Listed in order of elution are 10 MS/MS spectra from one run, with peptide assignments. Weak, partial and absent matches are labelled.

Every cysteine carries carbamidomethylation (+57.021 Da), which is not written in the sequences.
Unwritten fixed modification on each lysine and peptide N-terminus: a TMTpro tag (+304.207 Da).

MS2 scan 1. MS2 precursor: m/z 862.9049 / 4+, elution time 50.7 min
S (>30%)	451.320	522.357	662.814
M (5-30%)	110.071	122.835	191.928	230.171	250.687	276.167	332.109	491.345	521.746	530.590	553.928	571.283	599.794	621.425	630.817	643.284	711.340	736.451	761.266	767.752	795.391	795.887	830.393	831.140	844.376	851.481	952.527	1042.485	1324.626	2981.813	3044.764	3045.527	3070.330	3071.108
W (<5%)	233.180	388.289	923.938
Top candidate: GM(ox)HMHQVGGS(ph)PPASSTSSCSLTN(deam)DVAK
Chance of being right: 90%
Elemental formula: C126[13C]14H229N36[15N]4O52PS3
Theoretical neutral mass: 3447.5755 Da
Share of listed intensity explained: 68%
Bonds covered: 10 of 26
Measured neutral mass: 3447.590 Da
Peak identities: 110.071 imm. H, 332.109 int. TN(deam)D, 451.320 y1, 521.746 b6(2+), 522.357 y2, 571.283 b7(2+), 599.794 b8(2+), 621.425 y3, 662.814 b10-H3PO4(2+), 711.340 b11-H3PO4(2+), 736.451 y4, 795.391 b13-H3PO4(2+), 795.887 b13-H3PO4(2+) iso1, 844.376 b13(2+), 851.481 y5, 952.527 y6, 1042.485 b6, 1324.626 b10-H3PO4, 3070.330 y26-NH3

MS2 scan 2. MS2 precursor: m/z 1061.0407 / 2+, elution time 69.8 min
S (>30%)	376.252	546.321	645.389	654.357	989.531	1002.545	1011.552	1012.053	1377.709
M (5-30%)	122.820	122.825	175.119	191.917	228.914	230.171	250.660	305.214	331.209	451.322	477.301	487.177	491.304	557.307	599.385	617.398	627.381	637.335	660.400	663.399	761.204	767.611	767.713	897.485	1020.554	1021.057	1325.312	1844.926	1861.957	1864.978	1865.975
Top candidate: ATS(ph)VPGPTQATAPPEVGR as its M+1 isotope
Chance of being right: 95%
Elemental formula: C82[13C]7H148N23[15N]2O32P
Theoretical neutral mass: 2119.0635 Da
Share of listed intensity explained: 57%
Bonds covered: 8 of 17
Measured neutral mass: 2120.067 Da (M+1 peak)
Peak identities: 175.119 y1, 305.214 tag ion, 331.209 y3, 376.252 b1, 477.301 b2, 546.321 b3-H3PO4, 557.307 y5, 637.335 y6-NH3, 645.389 b4-H3PO4, 654.357 y6, 897.485 y9, 1011.552 precursor-H3PO4(2+), 1012.053 precursor-H3PO4(2+) iso1, 1377.709 y14

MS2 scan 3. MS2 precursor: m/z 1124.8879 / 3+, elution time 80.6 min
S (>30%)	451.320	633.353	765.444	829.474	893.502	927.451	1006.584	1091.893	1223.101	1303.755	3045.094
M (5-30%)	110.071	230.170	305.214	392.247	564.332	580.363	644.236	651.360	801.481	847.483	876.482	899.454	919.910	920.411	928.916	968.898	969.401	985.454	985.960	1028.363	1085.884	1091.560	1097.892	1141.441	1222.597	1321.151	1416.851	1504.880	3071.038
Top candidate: STAS(ph)PVPCEEQCHSLPTVLQGQEK as its M+2 isotope
Chance of being right: 90%
Elemental formula: C127[13C]14H231N34[15N]4O50PS2
Theoretical neutral mass: 3369.6231 Da
Share of listed intensity explained: 78%
Bonds covered: 10 of 23
Measured neutral mass: 3371.642 Da (M+2 peak)
Peak identities: 110.071 imm. H, 305.214 tag ion, 392.247 b1, 451.320 y1, 564.332 b3, 580.363 y2, 633.353 b4-H3PO4, 644.236 int. PCEEQ, 765.444 y4, 829.474 b6-H3PO4, 876.482 y5-NH3, 893.502 y5, 899.454 a6, 927.451 b6, 928.916 b14-H3PO4(2+), 968.898 b14-H2O(2+), 969.401 b14-H2O(2+) iso1, 985.454 b15-H3PO4(2+), 985.960 b15-H3PO4(2+) iso1, 1006.584 y6, 1091.560 precursor-H3PO4(3+), 1091.893 precursor-H3PO4(3+) iso1, 1222.597 y18(2+), 1223.101 y18(2+) iso1, 1303.755 y9, 1416.851 y10

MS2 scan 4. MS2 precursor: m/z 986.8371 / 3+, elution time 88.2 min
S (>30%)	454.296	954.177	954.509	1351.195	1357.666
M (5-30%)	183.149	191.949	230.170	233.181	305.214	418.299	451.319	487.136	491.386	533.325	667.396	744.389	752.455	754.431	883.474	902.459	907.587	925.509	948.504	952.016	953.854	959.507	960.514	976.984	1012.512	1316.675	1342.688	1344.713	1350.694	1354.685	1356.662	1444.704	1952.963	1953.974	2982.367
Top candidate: SKT(ph)PPSN(deam)LSPIEDASPTEELR as its M+1 isotope
Chance of being right: 55%
Could also be: SKT(ph)PPSNLSPIEDASPTEELR as its M+2 isotope 5%
Measured neutral mass: 2957.489 Da (M+1 peak)
Peak identities for the leading candidate: 305.214 tag ion, 454.296 b3-H3PO4(2+), 744.389 y6, 902.459 y8, 907.587 b3-H3PO4, 953.854 precursor-H3PO4(3+), 976.984 y18(2+), 1356.662 y12, 1357.666 y12 iso1, 1952.963 y18, 1953.974 y18 iso1

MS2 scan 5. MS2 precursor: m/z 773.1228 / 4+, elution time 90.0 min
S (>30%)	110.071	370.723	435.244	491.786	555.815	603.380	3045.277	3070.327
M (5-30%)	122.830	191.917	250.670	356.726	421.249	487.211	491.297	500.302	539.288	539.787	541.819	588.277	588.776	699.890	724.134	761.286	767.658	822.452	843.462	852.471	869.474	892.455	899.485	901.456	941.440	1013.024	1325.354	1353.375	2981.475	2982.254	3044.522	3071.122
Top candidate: VAAGHELQPLAIVDQRPS(ph)S(ph)RAS(ph)SR
Chance of being right: 15%
Could also be: VAAGHELQPLAIVDQRPSS(ph)RAS(ph)S(ph)R 15%; VAAGHELQPLAIVDQRPS(ph)SRAS(ph)S(ph)R 15%; VAAGHELQPLAIVDQRPS(ph)S(ph)RASS(ph)R 10%
Measured neutral mass: 3088.462 Da
Peak identities for the leading candidate: 110.071 imm. H, 370.723 b5(2+), 435.244 b6(2+), 491.786 b7(2+), 555.815 b8(2+), 603.380 b4, 869.474 b6, 941.440 y16-H3PO4(2+)

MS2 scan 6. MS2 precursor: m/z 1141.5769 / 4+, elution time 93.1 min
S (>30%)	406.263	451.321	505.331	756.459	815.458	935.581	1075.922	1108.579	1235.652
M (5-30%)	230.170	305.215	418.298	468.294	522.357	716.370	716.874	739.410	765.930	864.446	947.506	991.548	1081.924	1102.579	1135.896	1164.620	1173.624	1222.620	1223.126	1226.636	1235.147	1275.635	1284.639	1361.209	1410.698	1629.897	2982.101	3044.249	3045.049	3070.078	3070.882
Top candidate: EKS(ph)PPDQSAVPNT(ph)PPST(ph)PVKLEEAGDGCAK
Chance of being right: 60%
Could also be: EKS(ph)PPDQSAVPNT(ph)PPS(ph)TPVKLEEAGDGCAK 25%
Measured neutral mass: 4562.278 Da
Peak identities for the leading candidate: 305.215 tag ion, 406.263 a1, 451.321 y1, 468.294 b3-H3PO4(2+), 505.331 y2-NH3, 522.357 y2, 739.410 y4, 765.930 b9-H3PO4(2+), 815.458 b10-H3PO4(2+), 864.446 b10(2+), 935.581 b3-H3PO4, 991.548 y13(2+), 1222.620 y17(2+), 1223.126 y17(2+) iso1, 1629.897 b10-H3PO4

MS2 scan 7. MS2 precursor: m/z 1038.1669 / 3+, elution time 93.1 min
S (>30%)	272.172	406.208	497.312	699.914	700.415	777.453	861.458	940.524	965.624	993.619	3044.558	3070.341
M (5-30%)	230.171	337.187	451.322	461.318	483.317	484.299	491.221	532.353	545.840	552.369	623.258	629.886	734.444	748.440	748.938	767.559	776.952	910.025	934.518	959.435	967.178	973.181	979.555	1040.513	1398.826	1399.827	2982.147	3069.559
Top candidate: RAPPGPLPPAAS(ph)PGPPAAS(ph)PPAAPSS(ph)PR
Chance of being right: 85%
Elemental formula: C123[13C]7H210N35[15N]2O45P3
Theoretical neutral mass: 3111.4670 Da
Share of listed intensity explained: 61%
Bonds covered: 8 of 27
Measured neutral mass: 3111.479 Da
Peak identities: 272.172 y2, 337.187 int. PPAA, 461.318 b1, 497.312 b7(2+), 532.353 b2, 545.840 b8(2+), 623.258 y5, 629.886 b10(2+), 699.914 b12-H3PO4(2+), 700.415 b12-H3PO4(2+) iso1, 748.440 b13-H3PO4(2+), 748.938 b13-H3PO4(2+) iso1, 776.952 b14-H3PO4(2+), 777.453 b14-H3PO4(2+) iso1, 861.458 y9-H3PO4, 959.435 y9, 965.624 a7, 993.619 b7, 1398.826 b12-H3PO4, 1399.827 b12-H3PO4 iso1

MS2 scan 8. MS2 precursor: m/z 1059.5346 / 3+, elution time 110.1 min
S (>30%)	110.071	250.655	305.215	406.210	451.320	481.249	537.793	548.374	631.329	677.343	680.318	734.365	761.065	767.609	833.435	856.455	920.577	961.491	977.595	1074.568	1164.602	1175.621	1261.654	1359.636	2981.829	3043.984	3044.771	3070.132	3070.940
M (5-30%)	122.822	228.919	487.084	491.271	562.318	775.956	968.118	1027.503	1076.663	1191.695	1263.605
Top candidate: EQN(deam)GVQLTNSTLINPPQT(ph)PVEVQER
Chance of being right: 85%
Elemental formula: C126[13C]7H220N35[15N]2O50P
Theoretical neutral mass: 3175.5723 Da
Share of listed intensity explained: 37%
Bonds covered: 9 of 24
Measured neutral mass: 3175.582 Da
Peak identities: 305.215 tag ion, 562.318 b2, 631.329 y11-H3PO4(2+), 677.343 b3, 680.318 y11(2+), 734.365 b4, 833.435 b5, 856.455 y7, 961.491 b6, 1074.568 b7, 1164.602 y10-H3PO4, 1175.621 b8, 1261.654 y11-H3PO4, 1359.636 y11

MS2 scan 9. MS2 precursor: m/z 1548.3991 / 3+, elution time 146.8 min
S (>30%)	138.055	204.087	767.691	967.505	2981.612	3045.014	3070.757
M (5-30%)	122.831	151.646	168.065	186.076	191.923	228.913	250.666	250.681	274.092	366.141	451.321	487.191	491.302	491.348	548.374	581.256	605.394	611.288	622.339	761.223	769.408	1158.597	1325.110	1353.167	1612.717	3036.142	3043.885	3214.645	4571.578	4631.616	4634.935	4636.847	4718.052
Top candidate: TSEFPTPLFSGPLEPVACGSVISEGSPLTEQEESS(ph)PSHDR as its M+1 isotope
Chance of being right: 30%
Could also be: TSEFPTPLFSGPLEPVACGSVISEGS(ph)PLTEQEESSPSHDR as its M+1 isotope 10%; TSEFPTPLFSGPLEPVACGSVISEGSPLTEQEES(ph)SPSHDR as its M+1 isotope 10%
Measured neutral mass: 4642.175 Da (M+1 peak)
Peak identities for the leading candidate: 611.288 y5, 622.339 b3, 769.408 b4, 967.505 b6

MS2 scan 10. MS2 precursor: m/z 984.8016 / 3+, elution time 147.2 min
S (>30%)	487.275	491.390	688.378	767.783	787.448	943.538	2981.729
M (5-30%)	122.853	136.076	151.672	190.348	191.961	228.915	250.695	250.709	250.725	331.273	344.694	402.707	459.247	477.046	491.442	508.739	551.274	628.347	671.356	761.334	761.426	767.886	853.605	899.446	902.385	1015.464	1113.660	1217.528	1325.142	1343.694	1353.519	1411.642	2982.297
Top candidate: IS(ph)DSDISDYEVDDGIGVVPPVGYR as its M+1 isotope
Chance of being right: 60%
Could also be: ISDS(ph)DISDYEVDDGIGVVPPVGYR as its M+1 isotope 30%
Measured neutral mass: 2951.383 Da (M+1 peak)
Peak identities for the leading candidate: 136.076 imm. Y, 344.694 y6(2+), 671.356 y6-NH3, 688.378 y6, 787.448 y7, 902.385 b5, 943.538 y9, 1015.464 b6, 1217.528 b8, 1343.694 y13

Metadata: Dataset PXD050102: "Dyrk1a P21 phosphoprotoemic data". Sample origin: Mus musculus. Whole brains snap-frozen, trypsin-digested, fractionated by solid-phase extraction; phosphopeptides enriched by site-specific antibody immunoaffinity (protein A beads); LC-MS/MS on Orbitrap Fusion. The sample: material: whole brain; time: postnatal day 21; extract: phosphopeptide immunoaffinity enrichment. Proteolytic enzyme: trypsin. Peptides were fragmented with HCD and the spectra were recorded on Orbitrap Fusion.